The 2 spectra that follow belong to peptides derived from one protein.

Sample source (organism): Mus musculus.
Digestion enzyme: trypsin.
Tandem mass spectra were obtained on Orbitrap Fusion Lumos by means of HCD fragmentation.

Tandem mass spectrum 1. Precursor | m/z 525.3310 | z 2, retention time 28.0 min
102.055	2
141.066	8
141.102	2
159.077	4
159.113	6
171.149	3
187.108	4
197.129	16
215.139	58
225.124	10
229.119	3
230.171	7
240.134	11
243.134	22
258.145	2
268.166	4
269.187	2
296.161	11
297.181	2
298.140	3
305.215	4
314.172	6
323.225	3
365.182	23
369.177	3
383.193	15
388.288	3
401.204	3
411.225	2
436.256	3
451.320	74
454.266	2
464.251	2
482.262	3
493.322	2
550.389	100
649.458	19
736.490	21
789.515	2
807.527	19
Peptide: EIASVVK[TMTpro]
Probability correct: 99%
Matched peaks: 550.389 -> y2, 451.320 -> y1, 215.139 -> a2, 243.134 -> b2, 736.490 -> y4, 807.527 -> y5, 649.458 -> y3, 383.193 -> b4-H2O, 240.134 -> ASV-H2O internal, 296.161 -> b3-H2O, 225.124 -> b2-H2O, 141.066 -> AS-H2O internal, 159.113 -> SV-CO internal, 314.172 -> b3, 159.077 -> AS internal, 305.215 -> cleaved tag, 187.108 -> SV internal, 401.204 -> b4, 482.262 -> b5-H2O, 258.145 -> ASV internal, 102.055 -> a1, 789.515 -> y5-H2O

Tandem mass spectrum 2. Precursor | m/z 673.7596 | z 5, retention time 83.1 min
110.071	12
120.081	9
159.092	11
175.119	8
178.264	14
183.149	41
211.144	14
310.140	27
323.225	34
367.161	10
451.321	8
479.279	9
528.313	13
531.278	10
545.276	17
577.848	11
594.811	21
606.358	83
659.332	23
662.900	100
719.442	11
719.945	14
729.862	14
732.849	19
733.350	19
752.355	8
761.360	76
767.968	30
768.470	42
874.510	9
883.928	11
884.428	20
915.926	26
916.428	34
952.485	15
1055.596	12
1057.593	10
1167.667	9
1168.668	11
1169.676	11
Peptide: [TMTpro]-SSWWTHVEM[Oxidation]GPPDPILGVTEAFK[TMTpro]R
Probability correct: 99%
Matched peaks: 662.900 -> y9²⁺, 606.358 -> y8²⁺, 761.360 -> b10²⁺, 768.470 -> y11²⁺ iso1, 183.149 -> PI-CO internal, 916.428 -> b13²⁺ iso1, 767.968 -> y11²⁺, 310.140 -> PPD internal, 915.926 -> b13²⁺, 659.332 -> b8²⁺, 594.811 -> b7²⁺, 733.350 -> b9²⁺ iso1, 732.849 -> b9²⁺, 545.276 -> b6²⁺, 952.485 -> b5, 211.144 -> PI internal, 719.945 -> y10²⁺ iso1, 528.313 -> y6²⁺, 110.071 -> Imm-H, 719.442 -> y10²⁺, 577.848 -> y7²⁺, 159.092 -> Imm-W, 367.161 -> GPPD internal, 120.081 -> Imm-F, 479.279 -> b2, 752.355 -> b10-H2O²⁺, 175.119 -> y1

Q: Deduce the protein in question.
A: Aspartate aminotransferase, mitochondrial (Got2, P05202).

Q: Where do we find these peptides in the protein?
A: SSWWTHVEMGPPDPILGVTEAFKR (30-53), EIASVVK (228-234).

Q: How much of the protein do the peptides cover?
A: Residues covered: 31; residues in the protein: 430; coverage: 7%.